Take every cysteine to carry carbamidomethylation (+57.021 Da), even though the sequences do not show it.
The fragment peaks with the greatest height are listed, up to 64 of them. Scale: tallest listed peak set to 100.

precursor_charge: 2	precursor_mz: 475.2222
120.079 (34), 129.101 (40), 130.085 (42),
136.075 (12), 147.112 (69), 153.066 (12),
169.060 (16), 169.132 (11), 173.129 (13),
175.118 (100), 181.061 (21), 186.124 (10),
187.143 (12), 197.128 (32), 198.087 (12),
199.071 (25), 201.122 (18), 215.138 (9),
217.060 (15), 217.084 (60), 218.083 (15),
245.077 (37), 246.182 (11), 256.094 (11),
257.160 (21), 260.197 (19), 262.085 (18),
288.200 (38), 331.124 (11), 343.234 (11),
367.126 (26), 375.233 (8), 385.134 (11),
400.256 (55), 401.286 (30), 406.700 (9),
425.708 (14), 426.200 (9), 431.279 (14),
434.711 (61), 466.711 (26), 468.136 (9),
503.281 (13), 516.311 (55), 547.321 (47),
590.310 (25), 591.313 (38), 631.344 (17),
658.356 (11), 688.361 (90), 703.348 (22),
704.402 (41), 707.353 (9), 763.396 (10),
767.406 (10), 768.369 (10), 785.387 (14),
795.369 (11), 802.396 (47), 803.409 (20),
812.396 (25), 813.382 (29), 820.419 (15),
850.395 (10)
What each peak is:
175.118 y1
288.200 y2
401.286 y3
516.311 y4
631.344 y5
688.361 y6
802.396 y7
262.085 b2
785.387 y7-NH3
198.087 b2-CH4SO
466.711 precursor-NH3 2+
Peptide candidates:
#1 M(+15.99)NGDDLLR [0.99]
PTMs: oxidation on M1 | Chemical formula: C37H64N12O15S | Theoretical neutral mass: 948.4335 Da | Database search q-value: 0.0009 | Source protein: Protein lilliputian (spat-2, A0A1I6CM95) | Residues: 898-905 | Neutral mass: 948.430 Da | Order taken from the database: none

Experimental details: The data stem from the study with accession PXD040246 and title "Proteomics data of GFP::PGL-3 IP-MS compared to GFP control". Material from Caenorhabditis elegans was analysed. Sample conditions: material: embryos; treatment: heat stress (26 °C); extract: GFP-Trap immunoprecipitation. Protein cleavage by trypsin. The measurements used Orbitrap Exploris 480 as the mass spectrometer and HCD for fragmentation.